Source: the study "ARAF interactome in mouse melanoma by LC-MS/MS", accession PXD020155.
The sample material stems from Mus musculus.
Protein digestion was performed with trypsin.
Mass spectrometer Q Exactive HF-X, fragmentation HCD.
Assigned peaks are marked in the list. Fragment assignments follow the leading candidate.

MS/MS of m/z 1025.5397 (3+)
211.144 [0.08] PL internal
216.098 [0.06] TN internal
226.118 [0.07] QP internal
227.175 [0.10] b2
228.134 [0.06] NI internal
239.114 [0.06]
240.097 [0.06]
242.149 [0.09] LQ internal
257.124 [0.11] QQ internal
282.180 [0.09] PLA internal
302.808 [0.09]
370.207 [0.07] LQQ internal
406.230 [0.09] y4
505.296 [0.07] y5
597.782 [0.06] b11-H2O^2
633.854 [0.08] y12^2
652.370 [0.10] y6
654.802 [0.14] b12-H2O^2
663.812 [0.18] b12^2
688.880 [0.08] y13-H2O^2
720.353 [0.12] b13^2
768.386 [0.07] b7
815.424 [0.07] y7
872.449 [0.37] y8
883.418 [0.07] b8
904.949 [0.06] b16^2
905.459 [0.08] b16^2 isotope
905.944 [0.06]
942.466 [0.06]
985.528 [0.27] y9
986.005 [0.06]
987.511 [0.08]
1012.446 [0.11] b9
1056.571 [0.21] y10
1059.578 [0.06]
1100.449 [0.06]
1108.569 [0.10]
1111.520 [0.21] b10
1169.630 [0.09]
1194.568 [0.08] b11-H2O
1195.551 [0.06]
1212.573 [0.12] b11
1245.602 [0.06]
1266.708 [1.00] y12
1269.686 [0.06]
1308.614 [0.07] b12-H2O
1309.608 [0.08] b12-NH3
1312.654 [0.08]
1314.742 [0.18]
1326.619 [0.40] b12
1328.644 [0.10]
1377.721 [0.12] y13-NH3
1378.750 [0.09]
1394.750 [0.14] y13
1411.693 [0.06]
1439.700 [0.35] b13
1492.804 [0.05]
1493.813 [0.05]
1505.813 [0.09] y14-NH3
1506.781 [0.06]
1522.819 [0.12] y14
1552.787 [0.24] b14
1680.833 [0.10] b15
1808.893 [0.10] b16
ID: LLSTESHDEVTNILQQPLALGYFVSTAK
Match confidence: 0.99
Modified residues: none
Molecular formula: C138H220N34O45
Monoisotopic mass: 3073.5972 Da
Intensity explained: 79%
Protein's organism: Mus musculus
Neutral mass: 3073.597 Da